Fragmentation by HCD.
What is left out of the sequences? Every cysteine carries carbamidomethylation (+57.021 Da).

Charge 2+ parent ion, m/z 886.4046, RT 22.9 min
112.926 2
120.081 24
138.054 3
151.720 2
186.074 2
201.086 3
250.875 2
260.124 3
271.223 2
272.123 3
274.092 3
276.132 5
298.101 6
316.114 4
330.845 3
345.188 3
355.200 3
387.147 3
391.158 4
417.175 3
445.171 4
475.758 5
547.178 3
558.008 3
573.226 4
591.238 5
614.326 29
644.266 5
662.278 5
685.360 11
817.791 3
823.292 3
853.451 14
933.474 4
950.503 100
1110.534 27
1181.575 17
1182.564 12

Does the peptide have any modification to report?
No, nothing to report.

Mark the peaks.
260.124,y3 +PGS
614.326,y6 +PTR
685.360,y7 +A
853.451,y9 +PA
950.503,y10 +P
475.758,y10^2
1110.534,y11 +C
1181.575,y12 +A
201.086,b2 +EA
316.114,b3 +D
591.238,b5 +FQ
662.278,b6 +A
933.474,y10-NH3
298.101,b3-H2O
445.171,b4-H2O
573.226,b5-H2O
644.266,b6-H2O
276.132,int. FQ
391.158,int. DFQ
120.081,immonium F

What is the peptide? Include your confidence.
EADFQACPPAAPTRPGS [99%]

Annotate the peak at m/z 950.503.
The peak at m/z 950.503 belongs to y10, i.e. the last 10 residues (PPAAPTRPGS), charge 1+.

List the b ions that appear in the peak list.
b2, b3, b5 and b6.

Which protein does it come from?
Reticulon-4 receptor-like 2 (RTN4RL2, Q86UN3), residues 304 to 320.

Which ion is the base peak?
The peak at m/z 950.503 is the ion y10, which here means the last 10 residues (PPAAPTRPGS), charge 1+.